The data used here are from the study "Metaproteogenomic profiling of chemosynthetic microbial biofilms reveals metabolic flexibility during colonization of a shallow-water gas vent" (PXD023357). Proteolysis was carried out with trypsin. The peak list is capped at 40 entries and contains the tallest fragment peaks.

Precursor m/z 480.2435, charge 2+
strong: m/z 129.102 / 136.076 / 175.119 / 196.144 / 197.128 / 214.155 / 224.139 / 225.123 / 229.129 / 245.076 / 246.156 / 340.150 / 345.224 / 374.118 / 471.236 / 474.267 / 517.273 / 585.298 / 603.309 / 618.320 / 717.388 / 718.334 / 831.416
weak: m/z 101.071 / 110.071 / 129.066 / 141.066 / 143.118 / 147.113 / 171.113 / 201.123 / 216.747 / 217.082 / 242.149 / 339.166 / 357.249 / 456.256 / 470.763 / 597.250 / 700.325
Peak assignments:
- y1 +R, 175.119
- y2 +A, 246.156
- y3 +V, 345.224
- y4 +E, 474.267
- y5 +E, 603.309
- y6 +D, 718.334
- y7 +L, 831.416
- b2 +QL, 242.149
- y2-NH3, 229.129
- y4-H2O, 456.256
- y5-H2O, 585.298
- y6-H2O, 700.325
- b2-H2O, 224.139
- b2-NH3, 225.123
- b3-H2O, 339.166
- b3-NH3, 340.150
- b5-H2O, 597.250
- a1, 101.071
- a2, 214.155
- prec-H2O^2+, 471.236
- int(VA-CO), 143.118
- int(VA), 171.113
- int(DE-CO), 217.082
- int(DE), 245.076
- int(DEE), 374.118
Possible sequences: {"QLDEEVAR": "99%"}
Modifications: none; Chemical formula: C39H66N12O16; Monoisotopic mass: 958.4720 Da; Cleavages seen: 7 of 7; Measured neutral mass: 958.472 Da; Residues the ladder does not order: none